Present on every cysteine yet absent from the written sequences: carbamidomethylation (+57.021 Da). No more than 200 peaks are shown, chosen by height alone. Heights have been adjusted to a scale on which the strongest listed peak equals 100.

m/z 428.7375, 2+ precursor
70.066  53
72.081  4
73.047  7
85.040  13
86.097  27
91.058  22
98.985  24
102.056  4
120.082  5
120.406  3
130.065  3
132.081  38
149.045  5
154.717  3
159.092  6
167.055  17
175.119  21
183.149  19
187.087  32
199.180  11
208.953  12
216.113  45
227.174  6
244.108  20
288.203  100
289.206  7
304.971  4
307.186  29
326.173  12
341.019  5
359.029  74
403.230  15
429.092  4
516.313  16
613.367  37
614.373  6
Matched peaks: y1 +R at 175.119, y2 +I at 288.203, y3 +D at 403.230, y4 +L at 516.313, y5 +P at 613.367, y5^2+ at 307.186, b2 +GW at 244.108, a2 at 216.113, PLD internal at 326.173, Imm-P at 70.066, Imm-L/I at 86.097, Imm-W at 159.092, y2 13C at 289.206, y5 13C at 614.373
Proposed sequence: GWPLDIR - secure, 99%
Molecular formula: C40H61N11O10
Theoretical neutral mass: 855.4603 Da
Backbone bonds with an ion: 5 of 6
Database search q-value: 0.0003

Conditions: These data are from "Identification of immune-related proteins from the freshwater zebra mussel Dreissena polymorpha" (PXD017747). The biological material was derived from Dreissena polymorpha. Cleavage enzyme: trypsin. Spectrometer: Q Exactive HF.